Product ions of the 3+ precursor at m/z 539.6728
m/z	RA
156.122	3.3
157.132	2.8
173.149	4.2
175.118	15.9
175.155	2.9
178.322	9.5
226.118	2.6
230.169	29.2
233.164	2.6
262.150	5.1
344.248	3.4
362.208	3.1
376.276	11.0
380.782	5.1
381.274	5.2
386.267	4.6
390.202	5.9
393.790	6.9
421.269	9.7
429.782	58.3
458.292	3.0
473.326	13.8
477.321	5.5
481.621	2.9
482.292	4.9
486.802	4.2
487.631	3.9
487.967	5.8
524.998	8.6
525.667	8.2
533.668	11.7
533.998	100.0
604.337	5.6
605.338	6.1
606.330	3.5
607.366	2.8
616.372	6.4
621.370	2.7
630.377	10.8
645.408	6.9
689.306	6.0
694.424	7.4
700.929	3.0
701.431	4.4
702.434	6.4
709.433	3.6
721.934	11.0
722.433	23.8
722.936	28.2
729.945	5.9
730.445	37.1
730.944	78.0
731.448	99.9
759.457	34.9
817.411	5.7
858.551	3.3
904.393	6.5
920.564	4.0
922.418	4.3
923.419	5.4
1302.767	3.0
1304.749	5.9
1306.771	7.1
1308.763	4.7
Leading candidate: [+229.1629]-RK[+229.1629]DGGPATK[+229.1629]
How sure: confident
Runners-up: -
Formula: C62[13C]12H128N17[15N]3O19; Monoisotopic mass: 1615.9978 Da; Intensity explained: 38%; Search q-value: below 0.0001; Protein match: SWI/SNF complex subunit SMARCC1 (SMARCC1, Q92922); Protein positions: 33-41; Protein's organism: Homo sapiens
Peak annotations:
533.998 prec-17^3+
429.782 b3^2+
759.457 y6
230.169 tag ion
533.668 prec-18^3+
376.276 y1
421.269 b3-17^2+
645.408 y4
702.434 y5
616.372 y8^2+
477.321 y2
386.267 b1
486.802 b5^2+
858.551 b3
458.292 b4^2+
607.366 y8-18^2+
621.370 b8^2+
226.118 internal GPA

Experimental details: Source organism: Homo sapiens. The sample: material: cultured cells. For digestion, trypsin was used. Instrument used: Orbitrap Fusion Lumos. Fragmentation used: HCD.